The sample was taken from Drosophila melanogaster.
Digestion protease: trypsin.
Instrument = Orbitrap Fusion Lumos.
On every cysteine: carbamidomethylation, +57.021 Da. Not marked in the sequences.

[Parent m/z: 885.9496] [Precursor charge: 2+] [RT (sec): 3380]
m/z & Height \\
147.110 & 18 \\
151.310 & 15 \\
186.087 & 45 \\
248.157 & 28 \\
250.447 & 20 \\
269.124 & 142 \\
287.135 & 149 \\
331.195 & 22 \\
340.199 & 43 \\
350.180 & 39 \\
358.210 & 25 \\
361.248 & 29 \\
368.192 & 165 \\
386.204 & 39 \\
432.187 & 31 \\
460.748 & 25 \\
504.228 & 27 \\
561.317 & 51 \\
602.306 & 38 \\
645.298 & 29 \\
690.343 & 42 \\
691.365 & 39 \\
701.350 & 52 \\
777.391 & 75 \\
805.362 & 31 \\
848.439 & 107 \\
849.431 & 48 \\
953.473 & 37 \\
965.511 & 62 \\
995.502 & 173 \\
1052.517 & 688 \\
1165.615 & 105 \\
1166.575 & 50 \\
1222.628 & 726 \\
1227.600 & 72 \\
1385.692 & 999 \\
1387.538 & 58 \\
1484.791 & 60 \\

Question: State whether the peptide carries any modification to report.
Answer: None.

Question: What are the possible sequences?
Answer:
* ANTVYGLGFASEAELTK [99%]

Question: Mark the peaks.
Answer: y1 147.110, y2 248.157, y3 361.248, y5 561.317, y7 777.391, y8 848.439, y9 995.502, y10 1052.517, y11 1165.615, y12 1222.628, y13 1385.692, y14 1484.791, b2 186.087, b3 287.135, b4 386.204, b3-H2O 269.124, b4-H2O 368.192, b7-H2O 701.350, a4 358.210

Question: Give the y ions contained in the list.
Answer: y1, y2, y3, y5, y7, y8, y9, y10, y11, y12, y13 and y14.

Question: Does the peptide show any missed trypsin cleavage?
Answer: The peptide contains none.